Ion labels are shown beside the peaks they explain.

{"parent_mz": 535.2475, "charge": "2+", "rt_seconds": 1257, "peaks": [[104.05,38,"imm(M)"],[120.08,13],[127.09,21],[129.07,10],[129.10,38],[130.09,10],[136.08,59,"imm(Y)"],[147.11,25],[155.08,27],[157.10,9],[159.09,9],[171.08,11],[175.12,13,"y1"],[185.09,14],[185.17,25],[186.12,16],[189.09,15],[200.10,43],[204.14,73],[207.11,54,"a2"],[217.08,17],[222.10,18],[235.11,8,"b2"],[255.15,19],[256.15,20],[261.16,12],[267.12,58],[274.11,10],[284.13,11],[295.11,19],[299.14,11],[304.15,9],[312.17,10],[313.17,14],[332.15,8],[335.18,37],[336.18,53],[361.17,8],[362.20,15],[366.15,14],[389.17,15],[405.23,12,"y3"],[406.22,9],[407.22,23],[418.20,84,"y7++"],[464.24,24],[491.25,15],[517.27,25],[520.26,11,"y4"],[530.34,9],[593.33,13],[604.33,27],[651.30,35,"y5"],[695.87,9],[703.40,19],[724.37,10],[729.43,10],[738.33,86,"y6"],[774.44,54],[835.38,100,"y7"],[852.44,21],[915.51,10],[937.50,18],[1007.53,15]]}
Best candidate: AYPSMDMVR - confident, 99%
PTMs: none
Elemental formula: C45H72N12O14S2
Error: +6.7 ppm
Matched intensity: 32%
Bond coverage: 6 of 8
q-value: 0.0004
Observed mass: 1068.480 Da
Stretches of unproven order: A1-Y2, M7-V8
Probable co-eluting peptide: MYAVIETGGK (2+, m/z 534.78): 147.11 (y1) | 204.14 (y2) | 261.16 (y3) | 295.11 (b2) | 362.20 (y4) | 366.15 (b3) | 491.25 (y5) | 604.33 (y6) | 703.40 (y7) | 774.44 (y8) | 937.50 (y9)

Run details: organism=Acididesulfobacillus acetoxydans. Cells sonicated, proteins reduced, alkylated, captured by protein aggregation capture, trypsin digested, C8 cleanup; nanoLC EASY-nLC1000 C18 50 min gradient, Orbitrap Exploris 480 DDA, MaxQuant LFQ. The sample: strain: DSM 29876; material: cells; medium: anoxic basal medium with glycerol and yeast extract; time: mid-exponential phase; treatment: sulfate as electron acceptor (20 mM sulfate). The peptides result from digestion with trypsin. Run on Orbitrap Exploris 480, fragmented with HCD.